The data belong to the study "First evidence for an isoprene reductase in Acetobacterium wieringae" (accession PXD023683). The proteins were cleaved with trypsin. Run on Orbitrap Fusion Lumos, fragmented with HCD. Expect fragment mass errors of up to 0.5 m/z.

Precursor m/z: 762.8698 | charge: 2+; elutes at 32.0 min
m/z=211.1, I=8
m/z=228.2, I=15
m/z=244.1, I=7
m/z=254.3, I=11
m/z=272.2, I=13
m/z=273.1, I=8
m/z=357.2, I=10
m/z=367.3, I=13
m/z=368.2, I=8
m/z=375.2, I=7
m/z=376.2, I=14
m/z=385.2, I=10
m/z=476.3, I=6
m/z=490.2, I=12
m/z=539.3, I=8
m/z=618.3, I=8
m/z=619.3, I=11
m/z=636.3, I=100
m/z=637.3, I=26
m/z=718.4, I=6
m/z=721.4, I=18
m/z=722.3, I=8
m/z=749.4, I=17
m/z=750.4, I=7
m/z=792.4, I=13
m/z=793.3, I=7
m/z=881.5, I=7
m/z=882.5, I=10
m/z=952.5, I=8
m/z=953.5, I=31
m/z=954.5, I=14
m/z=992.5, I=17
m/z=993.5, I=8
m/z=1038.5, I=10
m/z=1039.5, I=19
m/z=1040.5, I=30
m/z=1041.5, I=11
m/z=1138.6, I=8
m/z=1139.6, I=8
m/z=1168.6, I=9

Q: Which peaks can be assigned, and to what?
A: 376.2 (y3), 539.3 (y4), 636.3 (y5), 749.4 (y6), 375.2 (y6 2+), 953.5 (y8), 1168.6 (y10), 228.2 (b2), 357.2 (b3), 244.1 (y2-H2O), 618.3 (y5-H2O), 619.3 (y5-NH3), 211.1 (b2-NH3), 637.3 (y5 13C), 750.4 (y6 13C), 954.5 (y8 13C)

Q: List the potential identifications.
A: LNESQGFLPYNDK (99%)